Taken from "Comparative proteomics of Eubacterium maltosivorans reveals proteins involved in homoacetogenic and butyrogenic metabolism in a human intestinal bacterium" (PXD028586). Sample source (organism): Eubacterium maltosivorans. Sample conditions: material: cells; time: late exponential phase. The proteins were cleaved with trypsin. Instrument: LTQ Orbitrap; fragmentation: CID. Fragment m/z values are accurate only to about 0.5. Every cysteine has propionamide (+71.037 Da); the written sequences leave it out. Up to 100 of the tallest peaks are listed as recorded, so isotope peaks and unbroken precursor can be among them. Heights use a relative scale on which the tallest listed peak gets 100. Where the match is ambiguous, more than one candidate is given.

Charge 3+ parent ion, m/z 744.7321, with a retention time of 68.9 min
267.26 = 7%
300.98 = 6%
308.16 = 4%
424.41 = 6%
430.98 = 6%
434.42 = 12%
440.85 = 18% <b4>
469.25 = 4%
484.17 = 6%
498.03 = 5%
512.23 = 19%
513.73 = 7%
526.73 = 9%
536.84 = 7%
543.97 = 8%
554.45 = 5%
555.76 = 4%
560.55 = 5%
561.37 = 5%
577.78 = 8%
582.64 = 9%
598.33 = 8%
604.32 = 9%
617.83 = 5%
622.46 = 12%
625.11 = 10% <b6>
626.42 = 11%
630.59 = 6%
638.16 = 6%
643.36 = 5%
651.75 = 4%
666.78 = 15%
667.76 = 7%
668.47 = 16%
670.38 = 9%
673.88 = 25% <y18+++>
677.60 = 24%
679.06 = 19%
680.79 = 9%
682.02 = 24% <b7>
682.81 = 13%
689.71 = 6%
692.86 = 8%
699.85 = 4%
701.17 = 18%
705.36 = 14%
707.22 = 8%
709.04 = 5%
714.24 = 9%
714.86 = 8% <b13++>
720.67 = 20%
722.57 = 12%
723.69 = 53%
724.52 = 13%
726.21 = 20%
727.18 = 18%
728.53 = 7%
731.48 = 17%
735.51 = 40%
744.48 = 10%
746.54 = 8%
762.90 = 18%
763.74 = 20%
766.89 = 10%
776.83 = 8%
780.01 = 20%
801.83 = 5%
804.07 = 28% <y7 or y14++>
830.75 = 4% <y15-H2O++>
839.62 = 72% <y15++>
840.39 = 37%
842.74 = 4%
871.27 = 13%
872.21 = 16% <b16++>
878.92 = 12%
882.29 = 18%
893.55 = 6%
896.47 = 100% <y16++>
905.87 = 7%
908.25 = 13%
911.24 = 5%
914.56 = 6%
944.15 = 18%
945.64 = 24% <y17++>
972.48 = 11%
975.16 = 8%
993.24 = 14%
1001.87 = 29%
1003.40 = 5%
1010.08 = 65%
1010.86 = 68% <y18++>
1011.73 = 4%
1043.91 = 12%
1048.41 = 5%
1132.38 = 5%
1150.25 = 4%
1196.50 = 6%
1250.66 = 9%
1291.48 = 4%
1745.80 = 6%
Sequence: LVEVIAGYHTSQ(+0.98)ETVDTIKK
Conf.: more likely than not, 80%